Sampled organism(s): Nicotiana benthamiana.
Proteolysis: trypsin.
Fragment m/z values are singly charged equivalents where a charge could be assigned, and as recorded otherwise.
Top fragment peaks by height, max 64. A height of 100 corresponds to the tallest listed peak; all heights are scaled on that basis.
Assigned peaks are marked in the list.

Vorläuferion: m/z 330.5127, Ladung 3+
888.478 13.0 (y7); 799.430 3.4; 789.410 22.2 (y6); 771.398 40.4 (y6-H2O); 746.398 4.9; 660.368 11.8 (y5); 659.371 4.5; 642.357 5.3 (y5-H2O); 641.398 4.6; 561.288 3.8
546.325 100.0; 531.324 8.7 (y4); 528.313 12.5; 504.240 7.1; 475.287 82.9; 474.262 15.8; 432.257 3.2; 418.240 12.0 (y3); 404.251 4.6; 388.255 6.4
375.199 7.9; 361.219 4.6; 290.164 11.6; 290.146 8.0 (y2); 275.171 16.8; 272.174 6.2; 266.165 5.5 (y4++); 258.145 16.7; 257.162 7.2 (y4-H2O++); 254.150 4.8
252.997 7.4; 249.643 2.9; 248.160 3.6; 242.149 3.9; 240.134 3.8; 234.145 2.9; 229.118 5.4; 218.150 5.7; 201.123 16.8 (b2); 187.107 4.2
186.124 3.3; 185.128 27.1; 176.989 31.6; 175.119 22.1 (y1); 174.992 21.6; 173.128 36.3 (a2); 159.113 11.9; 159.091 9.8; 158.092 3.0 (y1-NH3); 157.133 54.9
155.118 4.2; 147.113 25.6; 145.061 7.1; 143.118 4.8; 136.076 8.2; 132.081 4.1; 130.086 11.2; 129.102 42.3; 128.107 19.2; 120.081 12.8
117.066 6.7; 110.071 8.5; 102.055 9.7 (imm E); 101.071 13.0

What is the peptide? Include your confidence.
  TVEELKDR, very strong, 99%